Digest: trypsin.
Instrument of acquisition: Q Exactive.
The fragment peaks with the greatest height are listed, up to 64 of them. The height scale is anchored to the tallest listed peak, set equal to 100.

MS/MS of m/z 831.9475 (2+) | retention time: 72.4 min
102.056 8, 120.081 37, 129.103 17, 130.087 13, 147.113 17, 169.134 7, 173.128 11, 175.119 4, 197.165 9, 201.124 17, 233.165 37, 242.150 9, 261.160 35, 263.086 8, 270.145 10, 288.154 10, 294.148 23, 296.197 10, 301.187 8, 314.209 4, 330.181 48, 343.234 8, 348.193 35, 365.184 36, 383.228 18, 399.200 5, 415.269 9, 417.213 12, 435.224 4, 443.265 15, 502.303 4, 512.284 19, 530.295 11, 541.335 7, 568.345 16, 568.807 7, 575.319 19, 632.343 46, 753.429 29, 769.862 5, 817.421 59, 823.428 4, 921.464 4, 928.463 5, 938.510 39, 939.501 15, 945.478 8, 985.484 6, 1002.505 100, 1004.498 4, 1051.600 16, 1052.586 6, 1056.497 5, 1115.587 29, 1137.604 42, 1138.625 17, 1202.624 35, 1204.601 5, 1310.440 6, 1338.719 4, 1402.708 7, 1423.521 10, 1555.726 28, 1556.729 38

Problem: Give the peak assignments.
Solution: 147.113: y1 | 294.148: y2 | 365.184: y3 | 575.319: y5 | 632.343: y6 | 817.421: y8 | 945.478: y9 | 1002.505: y10 | 1115.587: y11 | 1202.624: y12 | 261.160: b2 | 348.193: b3 | 129.103: y1-H2O | 130.087: y1-NH3 | 301.187: y3-CH4SO | 568.345: y6-CH4SO | 753.429: y8-CH4SO | 928.463: y9-NH3 | 938.510: y10-CH4SO | 985.484: y10-NH3 | 1138.625: y12-CH4SO | 330.181: b3-H2O | 443.265: b4-H2O | 530.295: b5-H2O | 233.165: a2 | 823.428: prec-NH3 2+ | 173.128: int. SL-CO | 201.124: int. SL | 270.145: int. SLS-H2O | 288.154: int. SLS | 296.197: int. LSL-H2O | 314.209: int. LSL | 435.224: int. FSLS | 120.081: imm F

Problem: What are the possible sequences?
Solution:
- LFSLSLGQGQGPIAM(ox)K, probability 99%